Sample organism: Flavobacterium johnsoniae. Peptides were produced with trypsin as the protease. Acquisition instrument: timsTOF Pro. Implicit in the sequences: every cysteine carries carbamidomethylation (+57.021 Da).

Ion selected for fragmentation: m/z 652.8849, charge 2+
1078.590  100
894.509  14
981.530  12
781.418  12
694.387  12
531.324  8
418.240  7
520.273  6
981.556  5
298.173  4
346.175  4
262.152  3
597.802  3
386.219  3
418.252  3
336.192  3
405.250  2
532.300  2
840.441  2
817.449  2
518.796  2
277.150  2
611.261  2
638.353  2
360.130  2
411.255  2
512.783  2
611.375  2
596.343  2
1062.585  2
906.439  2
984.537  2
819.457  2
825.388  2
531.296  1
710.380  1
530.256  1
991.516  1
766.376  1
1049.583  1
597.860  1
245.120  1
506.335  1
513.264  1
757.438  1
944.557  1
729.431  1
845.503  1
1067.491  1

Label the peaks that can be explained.
262.152 (y2 +SR); 418.240 (y4 +GV); 531.324 (y5 +I); 694.387 (y6 +Y); 781.418 (y7 +S); 894.509 (y8 +L); 981.530 (y9 +S); 1078.590 (y10 +P); 596.343 (y11^2 +L); 411.255 (b4); 611.375 (b6 +LS); 944.557 (b9 +YIG); 245.120 (y2-NH3); 506.335 (b5-H2O); 298.173 (LPS internal)

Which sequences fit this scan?
ILPSLSYIGVSR
Certainty: 99%
Alternatives: -

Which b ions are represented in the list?
b4, b6 and b9.